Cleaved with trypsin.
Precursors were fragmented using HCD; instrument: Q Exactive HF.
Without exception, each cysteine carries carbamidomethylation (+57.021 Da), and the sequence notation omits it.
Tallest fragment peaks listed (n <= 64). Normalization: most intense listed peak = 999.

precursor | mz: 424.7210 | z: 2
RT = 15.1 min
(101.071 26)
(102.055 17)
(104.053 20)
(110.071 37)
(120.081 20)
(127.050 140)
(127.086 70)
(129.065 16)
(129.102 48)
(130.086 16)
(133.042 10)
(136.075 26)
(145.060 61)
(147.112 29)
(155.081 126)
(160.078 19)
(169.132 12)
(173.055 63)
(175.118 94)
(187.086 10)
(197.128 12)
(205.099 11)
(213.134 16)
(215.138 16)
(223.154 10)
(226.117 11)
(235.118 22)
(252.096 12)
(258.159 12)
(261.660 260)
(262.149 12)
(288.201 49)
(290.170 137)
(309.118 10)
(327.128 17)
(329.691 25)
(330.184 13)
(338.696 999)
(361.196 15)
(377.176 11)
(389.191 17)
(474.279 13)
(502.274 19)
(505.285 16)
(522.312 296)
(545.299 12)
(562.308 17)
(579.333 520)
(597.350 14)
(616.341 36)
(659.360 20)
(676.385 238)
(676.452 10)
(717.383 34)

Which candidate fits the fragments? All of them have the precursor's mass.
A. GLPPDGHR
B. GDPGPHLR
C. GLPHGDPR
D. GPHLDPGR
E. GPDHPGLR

B, sequence GDPGPHLR.

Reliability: high
Peak annotations:
immonium H: 110.07
int. PG-CO: 127.09
a(2)+: 145.06
int. PG: 155.08
b(2)+: 173.06
y(1)+: 175.12
int. PH: 235.12
b(3)-H2O+: 252.10
y(4)++: 261.66
y(2)+: 288.20
y(5)++: 290.17
b(4)-H2O+: 309.12
b(4)+: 327.13
y(6)-NH3++: 330.18
y(6)++: 338.70
int. PGPH: 389.19
int. PGPHL: 502.27
y(4)-NH3+: 505.29
y(4)+: 522.31
y(5)-NH3+: 562.31
y(5)+: 579.33
y(6)-NH3+: 659.36
y(6)+: 676.39